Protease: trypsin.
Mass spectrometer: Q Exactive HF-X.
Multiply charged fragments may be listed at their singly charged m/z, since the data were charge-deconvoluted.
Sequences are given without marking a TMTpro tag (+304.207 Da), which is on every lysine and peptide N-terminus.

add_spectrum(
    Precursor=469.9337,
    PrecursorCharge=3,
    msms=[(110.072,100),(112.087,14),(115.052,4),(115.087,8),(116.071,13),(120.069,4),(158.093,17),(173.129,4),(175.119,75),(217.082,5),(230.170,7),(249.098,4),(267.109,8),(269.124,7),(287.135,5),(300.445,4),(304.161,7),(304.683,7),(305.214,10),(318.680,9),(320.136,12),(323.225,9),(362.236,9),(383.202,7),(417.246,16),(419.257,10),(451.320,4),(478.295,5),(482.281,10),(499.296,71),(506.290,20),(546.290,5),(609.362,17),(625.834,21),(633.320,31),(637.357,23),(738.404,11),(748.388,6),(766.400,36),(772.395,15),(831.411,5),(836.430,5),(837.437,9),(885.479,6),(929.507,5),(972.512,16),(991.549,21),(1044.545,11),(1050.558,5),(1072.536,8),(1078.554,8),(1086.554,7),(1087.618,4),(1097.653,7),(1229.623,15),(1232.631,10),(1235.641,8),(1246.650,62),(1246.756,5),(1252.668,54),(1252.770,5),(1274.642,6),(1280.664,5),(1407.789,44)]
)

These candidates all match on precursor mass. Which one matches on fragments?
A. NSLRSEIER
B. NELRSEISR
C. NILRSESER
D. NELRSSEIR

Option A, NSLRSEIER. Matched b and y ions per candidate: 8 for A, 2 for B, 3 for C and 4 for D.

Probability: 0.99
What each peak is: 112.087 [immonium R-NH3], 158.093 [y1-NH3+], 175.119 [y1+], 287.135 [y2-NH3+], 304.161 [y2+], 305.214 [whole tag], 417.246 [y3+], 419.257 [b1+], 478.295 [a2+], 506.290 [b2+], 546.290 [y4+], 633.320 [y5+], 772.395 [y6-NH3+], 885.479 [y7-NH3+], 972.512 [y8-NH3+], 991.549 [b6+], 1407.789 [parent+]